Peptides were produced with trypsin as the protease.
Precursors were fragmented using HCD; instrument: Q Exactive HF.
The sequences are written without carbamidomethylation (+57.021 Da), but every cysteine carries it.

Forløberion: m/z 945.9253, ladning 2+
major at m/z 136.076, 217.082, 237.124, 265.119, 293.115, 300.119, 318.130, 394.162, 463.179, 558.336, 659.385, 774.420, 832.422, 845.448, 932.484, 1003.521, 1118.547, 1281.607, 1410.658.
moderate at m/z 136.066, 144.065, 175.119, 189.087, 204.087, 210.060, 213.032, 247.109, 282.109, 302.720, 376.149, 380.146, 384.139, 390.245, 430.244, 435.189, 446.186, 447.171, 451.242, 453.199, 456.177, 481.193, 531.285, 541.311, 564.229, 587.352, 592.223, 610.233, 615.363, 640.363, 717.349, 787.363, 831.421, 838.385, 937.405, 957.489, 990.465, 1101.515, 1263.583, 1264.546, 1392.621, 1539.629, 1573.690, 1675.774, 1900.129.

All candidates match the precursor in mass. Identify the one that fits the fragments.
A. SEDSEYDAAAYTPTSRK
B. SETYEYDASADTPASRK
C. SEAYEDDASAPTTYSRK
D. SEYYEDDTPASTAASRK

Option: B; peptide: SETYEYDASADTPASRK. Count of matched b and y ions: 2 for A, 15 for B, 2 for C and 3 for D.

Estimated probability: 99%
Peak labels: 136.076 = immonium Y; 189.087 = a2+; 217.082 = b2+; 237.124 = internal-TY-CO; 247.109 = internal-TY-H2O; 265.119 = internal-TY; 293.115 = internal-YE; 300.119 = b3-H2O+; 318.130 = b3+; 376.149 = internal-ETY-H2O; 390.245 = y3+; 394.162 = internal-ETY; 453.199 = a4+; 456.177 = internal-YEY; 463.179 = b4-H2O+; 481.193 = b4+; 541.311 = y5-NH3+; 558.336 = y5+; 592.223 = b5-H2O+; 610.233 = b5+; 659.385 = y6+; 774.420 = y7+; 787.363 = y14++; 845.448 = y8+; 932.484 = y9+; 937.405 = precursor-NH3++; 1003.521 = y10+; 1101.515 = y11-NH3+; 1118.547 = y11+; 1263.583 = y12-H2O+; 1281.607 = y12+; 1392.621 = y13-H2O+; 1410.658 = y13+